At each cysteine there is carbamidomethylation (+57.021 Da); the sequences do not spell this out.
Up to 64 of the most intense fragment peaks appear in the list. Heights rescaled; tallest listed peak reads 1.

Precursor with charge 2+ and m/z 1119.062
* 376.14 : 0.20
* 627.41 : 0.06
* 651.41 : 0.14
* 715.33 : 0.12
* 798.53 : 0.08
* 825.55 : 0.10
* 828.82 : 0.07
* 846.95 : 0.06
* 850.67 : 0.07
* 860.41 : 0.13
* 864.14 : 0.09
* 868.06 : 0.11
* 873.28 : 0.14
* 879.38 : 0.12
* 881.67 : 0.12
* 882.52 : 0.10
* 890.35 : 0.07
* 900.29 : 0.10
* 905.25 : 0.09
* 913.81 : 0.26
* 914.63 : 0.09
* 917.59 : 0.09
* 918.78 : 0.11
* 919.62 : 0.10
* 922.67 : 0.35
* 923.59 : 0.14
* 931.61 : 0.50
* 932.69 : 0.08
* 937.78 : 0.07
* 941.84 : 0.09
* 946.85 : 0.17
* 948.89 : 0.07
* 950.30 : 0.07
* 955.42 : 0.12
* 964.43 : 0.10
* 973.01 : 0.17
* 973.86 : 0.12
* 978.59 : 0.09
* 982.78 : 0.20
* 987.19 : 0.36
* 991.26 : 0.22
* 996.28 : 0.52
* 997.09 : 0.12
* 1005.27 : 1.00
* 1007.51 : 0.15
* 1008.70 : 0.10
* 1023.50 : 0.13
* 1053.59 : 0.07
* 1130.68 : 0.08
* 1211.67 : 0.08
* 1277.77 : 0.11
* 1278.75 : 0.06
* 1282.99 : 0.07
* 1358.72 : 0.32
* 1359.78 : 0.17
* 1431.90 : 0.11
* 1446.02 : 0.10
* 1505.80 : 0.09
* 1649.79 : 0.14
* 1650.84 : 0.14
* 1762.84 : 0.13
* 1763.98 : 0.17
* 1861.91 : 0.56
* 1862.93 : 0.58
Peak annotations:
mz,ion
376.14,y3
879.38,y8
1505.80,y13
860.41,b8
1023.50,b9
1211.67,b11
1358.72,b12
1649.79,b15
825.55,b15^2
1762.84,b16
1861.91,b17
931.61,b17^2
1005.27,b18^2
1053.59,b19^2
715.33,b7-17
922.67,b17-18^2
1359.78,b12 13C
1650.84,b15 13C
1763.98,b16 13C
1862.93,b17 13C
Shortlist:
1. GNLM(+15.99)GGWKYSTFSGFLVFPL (0.98)
Modified residues: oxidation on M4; Chemical formula: C108H153N23O27S; Calculated monoisotopic mass: 2236.1027 Da; Explained intensity: 48%; Precursor neutral mass: 2236.109 Da

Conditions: Species listed for the study: Mus musculus and Rattus norvegicus. The sample: material: brain membrane fraction; genotype: HA-CBLN1 knock-in; treatment: affinity purification with anti-HA-CBLN1; method: Orbitrap Elite, CID top10. The sample was digested using trypsin. The fragment scans are low resolution (about ±0.5 m/z).